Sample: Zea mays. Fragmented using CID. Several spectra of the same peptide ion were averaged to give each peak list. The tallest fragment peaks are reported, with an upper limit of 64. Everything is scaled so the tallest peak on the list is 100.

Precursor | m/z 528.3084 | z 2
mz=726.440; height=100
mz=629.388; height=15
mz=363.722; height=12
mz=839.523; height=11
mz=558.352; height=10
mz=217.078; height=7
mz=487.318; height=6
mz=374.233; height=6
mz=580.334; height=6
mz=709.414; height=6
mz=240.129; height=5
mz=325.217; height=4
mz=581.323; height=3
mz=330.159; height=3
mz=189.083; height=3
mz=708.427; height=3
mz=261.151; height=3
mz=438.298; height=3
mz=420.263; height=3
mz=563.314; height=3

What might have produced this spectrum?
SEIPAALLNK
Est. probability: 0.99

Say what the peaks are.
y2 (261.15), y3 (374.23), y4 (487.32), y5 (558.35), y6 (629.39), y7 (726.44), y7^2 (363.72), y8 (839.52), y8^2 (420.26), b2 (217.08), b3 (330.16), y7-NH3 (709.41), a2 (189.08), int PAA (240.13), int PAALLN (580.33)

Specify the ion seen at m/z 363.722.
For m/z 363.722, the assignment is y7^2: the last 7 residues (PAALLNK), charge 2+.

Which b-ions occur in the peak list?
b2 and b3.

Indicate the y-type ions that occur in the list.
y2, y3, y4, y5, y6, y7 and y8.

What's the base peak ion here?
m/z 726.440, ion y7, the last 7 residues (PAALLNK), charge 1+.